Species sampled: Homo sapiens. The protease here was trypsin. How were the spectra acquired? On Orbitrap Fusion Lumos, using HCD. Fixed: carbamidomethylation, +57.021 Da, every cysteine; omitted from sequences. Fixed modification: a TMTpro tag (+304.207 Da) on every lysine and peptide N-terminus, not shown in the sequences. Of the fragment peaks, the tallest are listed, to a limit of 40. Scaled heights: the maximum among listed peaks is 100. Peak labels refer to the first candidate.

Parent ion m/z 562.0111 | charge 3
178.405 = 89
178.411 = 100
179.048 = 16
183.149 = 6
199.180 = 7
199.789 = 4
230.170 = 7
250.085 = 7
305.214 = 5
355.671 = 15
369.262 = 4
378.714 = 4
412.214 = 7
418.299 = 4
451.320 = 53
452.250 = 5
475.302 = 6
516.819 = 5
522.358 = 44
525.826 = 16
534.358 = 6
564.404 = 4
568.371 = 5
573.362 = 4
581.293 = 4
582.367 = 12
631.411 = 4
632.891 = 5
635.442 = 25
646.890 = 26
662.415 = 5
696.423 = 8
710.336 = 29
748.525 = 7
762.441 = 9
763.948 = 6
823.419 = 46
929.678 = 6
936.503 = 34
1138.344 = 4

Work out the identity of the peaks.
y1 451.320 | b4 823.419 | y2 522.358 | b5 936.503 | b3 710.336 | y3 635.442 | y4 748.525 | tag ion 305.214 | b1 452.250 | b2 581.293

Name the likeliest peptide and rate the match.
M(ox)EELLLLAK
Conf.: secure, 99%
Next best: none